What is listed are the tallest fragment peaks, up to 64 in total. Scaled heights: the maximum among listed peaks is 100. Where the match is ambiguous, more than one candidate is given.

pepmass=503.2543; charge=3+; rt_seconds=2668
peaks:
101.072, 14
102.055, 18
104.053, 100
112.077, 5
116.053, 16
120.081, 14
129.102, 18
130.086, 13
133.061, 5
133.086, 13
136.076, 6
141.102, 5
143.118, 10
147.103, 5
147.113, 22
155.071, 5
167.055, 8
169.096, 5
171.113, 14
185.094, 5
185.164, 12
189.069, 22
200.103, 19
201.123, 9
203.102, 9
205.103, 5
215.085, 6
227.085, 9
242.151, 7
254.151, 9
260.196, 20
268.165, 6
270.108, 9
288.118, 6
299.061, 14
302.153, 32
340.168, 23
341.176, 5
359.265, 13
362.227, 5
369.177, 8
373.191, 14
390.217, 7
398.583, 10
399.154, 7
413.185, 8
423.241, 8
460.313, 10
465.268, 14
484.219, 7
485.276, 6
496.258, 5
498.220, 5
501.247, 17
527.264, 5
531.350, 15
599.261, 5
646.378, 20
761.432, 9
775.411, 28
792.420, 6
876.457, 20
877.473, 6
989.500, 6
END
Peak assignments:
immonium Q	101.072
immonium E	102.055
immonium M	104.053
y1-18	129.102
y1-17	130.086
GL-28 internal	143.118
y1	147.113
GL internal	171.113
b2	189.069
AQ internal	200.103
TV internal	201.123
GLA internal	242.151
y2	260.196
DAT-18 internal	270.108
DAT internal	288.118
b3	302.153
y3	359.265
b4	373.191
y4	460.313
b5-17	484.219
b5	501.247
y5	531.350
y6	646.378
y7	775.411
y8	876.457
y9-18	989.500
Suggested sequence: MGLAQMTEDATVIK - confident
Modifications: none
Monoisotopic mass: 1506.7422 Da
Error: -0.7 ppm
Explained intensity: 62%
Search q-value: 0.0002
Measured neutral mass: 1506.741 Da
Termini: one end was not made by the enzyme

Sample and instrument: Digestion was done with trypsin. Data were collected with HCD fragmentation on Q Exactive HF.